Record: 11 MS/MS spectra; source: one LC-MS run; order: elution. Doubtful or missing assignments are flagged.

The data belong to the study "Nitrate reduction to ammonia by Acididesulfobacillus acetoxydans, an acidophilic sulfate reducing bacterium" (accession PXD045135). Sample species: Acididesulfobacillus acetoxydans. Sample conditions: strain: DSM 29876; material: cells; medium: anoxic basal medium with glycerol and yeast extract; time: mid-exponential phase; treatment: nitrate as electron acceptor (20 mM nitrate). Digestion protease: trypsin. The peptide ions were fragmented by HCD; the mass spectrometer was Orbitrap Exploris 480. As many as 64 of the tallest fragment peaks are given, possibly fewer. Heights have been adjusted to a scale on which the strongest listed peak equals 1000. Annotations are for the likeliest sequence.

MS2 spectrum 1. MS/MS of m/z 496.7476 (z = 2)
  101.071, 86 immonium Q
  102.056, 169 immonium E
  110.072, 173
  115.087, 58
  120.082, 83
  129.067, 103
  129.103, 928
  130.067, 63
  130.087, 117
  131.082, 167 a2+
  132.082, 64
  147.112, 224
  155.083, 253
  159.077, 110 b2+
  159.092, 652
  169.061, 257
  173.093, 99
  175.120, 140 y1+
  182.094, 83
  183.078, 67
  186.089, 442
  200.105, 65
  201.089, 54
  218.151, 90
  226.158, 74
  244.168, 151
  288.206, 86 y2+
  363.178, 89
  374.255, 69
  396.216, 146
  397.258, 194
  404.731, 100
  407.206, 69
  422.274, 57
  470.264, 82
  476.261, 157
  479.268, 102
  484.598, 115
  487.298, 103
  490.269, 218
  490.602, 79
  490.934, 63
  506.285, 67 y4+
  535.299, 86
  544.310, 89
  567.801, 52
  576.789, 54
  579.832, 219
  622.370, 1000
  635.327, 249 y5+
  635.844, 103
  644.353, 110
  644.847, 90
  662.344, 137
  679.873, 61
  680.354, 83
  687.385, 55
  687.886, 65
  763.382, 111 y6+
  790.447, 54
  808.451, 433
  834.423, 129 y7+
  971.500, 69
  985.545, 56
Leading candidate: SAAQESMLR [strong]
Mass error: +5.0 ppm
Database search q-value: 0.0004
Measured neutral mass: 991.481 Da

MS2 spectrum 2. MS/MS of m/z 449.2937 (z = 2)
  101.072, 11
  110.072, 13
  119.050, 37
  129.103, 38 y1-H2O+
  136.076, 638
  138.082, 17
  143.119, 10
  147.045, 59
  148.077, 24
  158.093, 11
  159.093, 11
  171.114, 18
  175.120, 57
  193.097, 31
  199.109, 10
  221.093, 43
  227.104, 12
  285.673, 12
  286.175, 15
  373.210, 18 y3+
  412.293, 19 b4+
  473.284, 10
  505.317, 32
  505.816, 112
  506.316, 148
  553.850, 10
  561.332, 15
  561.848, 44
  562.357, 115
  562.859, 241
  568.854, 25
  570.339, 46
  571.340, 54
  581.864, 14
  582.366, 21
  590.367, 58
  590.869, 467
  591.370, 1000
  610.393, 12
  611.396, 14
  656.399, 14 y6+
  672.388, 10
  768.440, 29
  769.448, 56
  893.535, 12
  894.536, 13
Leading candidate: KLGLLPEK [strong]
Mass error: +3.7 ppm
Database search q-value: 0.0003
Measured neutral mass: 896.573 Da

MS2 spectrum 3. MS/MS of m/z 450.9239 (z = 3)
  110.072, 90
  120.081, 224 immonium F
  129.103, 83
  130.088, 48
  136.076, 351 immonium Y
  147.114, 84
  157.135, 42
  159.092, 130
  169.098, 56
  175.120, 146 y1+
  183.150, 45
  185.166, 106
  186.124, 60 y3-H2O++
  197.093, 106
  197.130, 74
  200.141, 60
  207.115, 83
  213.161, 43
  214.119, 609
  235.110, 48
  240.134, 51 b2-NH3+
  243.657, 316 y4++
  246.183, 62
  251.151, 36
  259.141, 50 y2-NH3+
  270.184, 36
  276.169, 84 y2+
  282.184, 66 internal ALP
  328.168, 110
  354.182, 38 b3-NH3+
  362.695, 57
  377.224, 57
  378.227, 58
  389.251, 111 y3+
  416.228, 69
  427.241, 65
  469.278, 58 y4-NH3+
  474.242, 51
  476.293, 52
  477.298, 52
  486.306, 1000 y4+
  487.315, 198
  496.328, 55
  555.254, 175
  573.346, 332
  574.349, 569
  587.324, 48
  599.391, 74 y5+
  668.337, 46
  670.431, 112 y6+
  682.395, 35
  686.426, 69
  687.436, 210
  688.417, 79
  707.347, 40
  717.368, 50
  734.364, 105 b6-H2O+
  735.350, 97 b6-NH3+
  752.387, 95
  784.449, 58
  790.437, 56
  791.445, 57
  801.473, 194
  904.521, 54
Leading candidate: QKNFYALPITR [very strong]
Mass error: +3.2 ppm
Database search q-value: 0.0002
Measured neutral mass: 1349.750 Da
Probable second peptide in the scan: VNIPVMVK (2+, m/z 450.28): y1+ 147.114, b2+ 214.119, y2+ 246.183, y3+ 377.224, y4+ 476.293, y5+ 573.346, y6+ 686.426

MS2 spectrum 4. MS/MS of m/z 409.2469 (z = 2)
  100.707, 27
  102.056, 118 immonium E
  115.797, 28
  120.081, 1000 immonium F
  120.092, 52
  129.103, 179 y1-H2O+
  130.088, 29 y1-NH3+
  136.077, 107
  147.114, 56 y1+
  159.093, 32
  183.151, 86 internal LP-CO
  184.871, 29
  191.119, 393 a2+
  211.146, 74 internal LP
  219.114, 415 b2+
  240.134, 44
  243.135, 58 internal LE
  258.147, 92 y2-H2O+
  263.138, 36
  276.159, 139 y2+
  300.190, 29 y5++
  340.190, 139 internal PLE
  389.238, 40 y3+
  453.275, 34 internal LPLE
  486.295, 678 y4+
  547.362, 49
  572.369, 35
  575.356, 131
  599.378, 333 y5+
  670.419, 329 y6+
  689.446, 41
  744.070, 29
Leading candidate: FALPLEK [very strong]
Mass error: +5.8 ppm
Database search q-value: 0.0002
Measured neutral mass: 816.479 Da

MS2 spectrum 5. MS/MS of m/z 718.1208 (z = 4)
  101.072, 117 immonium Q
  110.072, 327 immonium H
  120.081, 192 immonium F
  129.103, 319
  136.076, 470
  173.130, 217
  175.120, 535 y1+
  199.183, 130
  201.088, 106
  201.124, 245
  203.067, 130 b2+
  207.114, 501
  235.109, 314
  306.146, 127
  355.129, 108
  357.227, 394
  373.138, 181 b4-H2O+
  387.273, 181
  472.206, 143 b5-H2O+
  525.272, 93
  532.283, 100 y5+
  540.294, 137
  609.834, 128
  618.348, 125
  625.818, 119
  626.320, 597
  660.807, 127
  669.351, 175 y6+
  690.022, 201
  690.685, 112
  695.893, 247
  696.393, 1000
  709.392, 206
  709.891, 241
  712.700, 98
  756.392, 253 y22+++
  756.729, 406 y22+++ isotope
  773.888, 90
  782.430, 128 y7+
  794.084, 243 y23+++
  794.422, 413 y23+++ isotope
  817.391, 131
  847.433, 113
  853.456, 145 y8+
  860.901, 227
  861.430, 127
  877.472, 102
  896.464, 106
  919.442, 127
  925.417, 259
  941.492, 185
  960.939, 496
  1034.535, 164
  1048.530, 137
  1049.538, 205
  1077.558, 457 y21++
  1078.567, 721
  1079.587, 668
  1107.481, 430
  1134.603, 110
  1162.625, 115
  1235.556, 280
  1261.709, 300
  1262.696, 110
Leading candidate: SDSTVLISGESGTGKELFAHAIHAASQR [strong]
Mass error: +6.1 ppm
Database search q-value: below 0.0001
Measured neutral mass: 2868.454 Da

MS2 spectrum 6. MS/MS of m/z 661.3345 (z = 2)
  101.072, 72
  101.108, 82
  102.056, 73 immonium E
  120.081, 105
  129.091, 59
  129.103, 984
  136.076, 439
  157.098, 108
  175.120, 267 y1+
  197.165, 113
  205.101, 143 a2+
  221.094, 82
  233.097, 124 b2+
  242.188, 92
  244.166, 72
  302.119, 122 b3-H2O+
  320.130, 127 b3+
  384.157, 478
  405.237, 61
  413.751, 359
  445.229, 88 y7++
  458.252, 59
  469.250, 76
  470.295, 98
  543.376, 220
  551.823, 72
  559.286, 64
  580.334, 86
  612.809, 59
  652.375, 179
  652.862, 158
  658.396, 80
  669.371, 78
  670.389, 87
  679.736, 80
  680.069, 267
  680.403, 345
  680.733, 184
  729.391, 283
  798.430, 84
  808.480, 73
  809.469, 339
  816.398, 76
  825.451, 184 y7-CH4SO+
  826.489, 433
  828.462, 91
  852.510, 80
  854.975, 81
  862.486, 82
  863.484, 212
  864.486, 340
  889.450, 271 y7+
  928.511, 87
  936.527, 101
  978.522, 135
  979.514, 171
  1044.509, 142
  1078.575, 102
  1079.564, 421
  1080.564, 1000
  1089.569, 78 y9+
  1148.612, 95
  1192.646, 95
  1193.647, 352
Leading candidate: TMSLPDELM[+15.9949]IR [strong]
Mass error: +9.6 ppm
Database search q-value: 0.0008
Measured neutral mass: 1320.654 Da

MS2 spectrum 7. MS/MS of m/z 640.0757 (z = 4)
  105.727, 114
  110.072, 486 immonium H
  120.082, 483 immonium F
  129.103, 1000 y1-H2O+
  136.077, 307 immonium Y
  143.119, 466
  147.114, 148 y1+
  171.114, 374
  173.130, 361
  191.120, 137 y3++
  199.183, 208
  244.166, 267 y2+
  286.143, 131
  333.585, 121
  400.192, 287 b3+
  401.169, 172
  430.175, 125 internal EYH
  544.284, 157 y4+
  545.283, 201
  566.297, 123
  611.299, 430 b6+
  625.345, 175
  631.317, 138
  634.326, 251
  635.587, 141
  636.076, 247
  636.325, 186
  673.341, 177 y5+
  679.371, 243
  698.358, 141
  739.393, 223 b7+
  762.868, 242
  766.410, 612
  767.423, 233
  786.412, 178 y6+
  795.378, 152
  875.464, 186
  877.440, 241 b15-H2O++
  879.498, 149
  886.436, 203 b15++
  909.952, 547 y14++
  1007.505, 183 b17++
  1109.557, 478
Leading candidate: RQDGPGKPSRWEEFTIEYHPK [strong]
Mass error: +8.9 ppm
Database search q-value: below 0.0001
Measured neutral mass: 2556.274 Da

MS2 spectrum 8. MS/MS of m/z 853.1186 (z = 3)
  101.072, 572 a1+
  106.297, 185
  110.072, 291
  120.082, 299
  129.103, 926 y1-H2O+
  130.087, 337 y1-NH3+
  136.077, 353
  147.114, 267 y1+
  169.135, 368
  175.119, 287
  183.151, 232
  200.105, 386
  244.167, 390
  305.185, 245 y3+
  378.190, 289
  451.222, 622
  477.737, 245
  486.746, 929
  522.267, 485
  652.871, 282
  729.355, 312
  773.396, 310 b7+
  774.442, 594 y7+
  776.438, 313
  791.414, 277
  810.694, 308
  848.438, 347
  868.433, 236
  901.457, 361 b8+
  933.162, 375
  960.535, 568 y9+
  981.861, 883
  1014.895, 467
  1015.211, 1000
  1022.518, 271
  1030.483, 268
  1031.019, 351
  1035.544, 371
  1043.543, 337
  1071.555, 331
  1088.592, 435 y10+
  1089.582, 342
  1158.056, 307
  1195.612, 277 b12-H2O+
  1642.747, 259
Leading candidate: QQTQSSLQAAVAQQQSVLDQLSAK [weak]
Measured neutral mass: 2556.334 Da

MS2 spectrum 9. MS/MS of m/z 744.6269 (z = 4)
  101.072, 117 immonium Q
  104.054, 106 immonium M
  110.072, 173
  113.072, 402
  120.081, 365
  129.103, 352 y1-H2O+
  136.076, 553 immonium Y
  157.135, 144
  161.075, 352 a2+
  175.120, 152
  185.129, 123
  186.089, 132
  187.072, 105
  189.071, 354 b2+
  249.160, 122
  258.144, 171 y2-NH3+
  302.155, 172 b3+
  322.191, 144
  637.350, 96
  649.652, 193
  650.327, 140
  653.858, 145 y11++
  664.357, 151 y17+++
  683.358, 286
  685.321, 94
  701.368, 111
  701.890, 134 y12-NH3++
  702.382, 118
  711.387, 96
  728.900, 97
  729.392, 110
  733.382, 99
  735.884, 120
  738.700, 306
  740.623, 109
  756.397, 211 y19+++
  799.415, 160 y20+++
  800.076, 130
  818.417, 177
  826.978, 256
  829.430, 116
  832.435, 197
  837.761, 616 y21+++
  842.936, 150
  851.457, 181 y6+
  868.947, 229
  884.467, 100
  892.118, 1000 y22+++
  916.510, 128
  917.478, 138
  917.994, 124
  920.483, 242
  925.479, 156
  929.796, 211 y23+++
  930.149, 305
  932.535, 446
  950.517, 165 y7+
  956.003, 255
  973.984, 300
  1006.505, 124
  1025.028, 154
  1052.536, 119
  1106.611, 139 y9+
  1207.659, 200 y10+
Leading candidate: GMIYDEYINREGDIVTGVVQRYEQK [strong]
Mass error: +9.7 ppm
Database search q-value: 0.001
Measured neutral mass: 2974.478 Da

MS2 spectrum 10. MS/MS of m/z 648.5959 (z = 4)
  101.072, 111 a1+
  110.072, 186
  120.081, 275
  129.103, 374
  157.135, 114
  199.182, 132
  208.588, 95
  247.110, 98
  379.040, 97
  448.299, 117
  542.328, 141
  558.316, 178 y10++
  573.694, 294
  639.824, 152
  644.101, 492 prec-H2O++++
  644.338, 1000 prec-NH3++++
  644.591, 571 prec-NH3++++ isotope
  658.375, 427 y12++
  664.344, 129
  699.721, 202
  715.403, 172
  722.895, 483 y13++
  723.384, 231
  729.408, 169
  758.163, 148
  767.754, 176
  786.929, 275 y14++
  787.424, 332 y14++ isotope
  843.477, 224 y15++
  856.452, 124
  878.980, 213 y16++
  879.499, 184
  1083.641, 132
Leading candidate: QYDAQTKALQESIAELRAELASR [strong]
Mass error: +7.5 ppm
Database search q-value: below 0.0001
Measured neutral mass: 2590.354 Da

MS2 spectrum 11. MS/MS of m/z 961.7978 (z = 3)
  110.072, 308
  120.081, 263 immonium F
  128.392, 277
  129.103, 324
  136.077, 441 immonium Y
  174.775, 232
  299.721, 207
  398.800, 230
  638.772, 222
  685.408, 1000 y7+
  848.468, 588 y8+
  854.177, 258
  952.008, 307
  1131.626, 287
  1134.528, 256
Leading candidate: DANLM[+15.9949]NGDAFGGPTGGNFGLLYPAGTIAR [weak]
Measured neutral mass: 2882.372 Da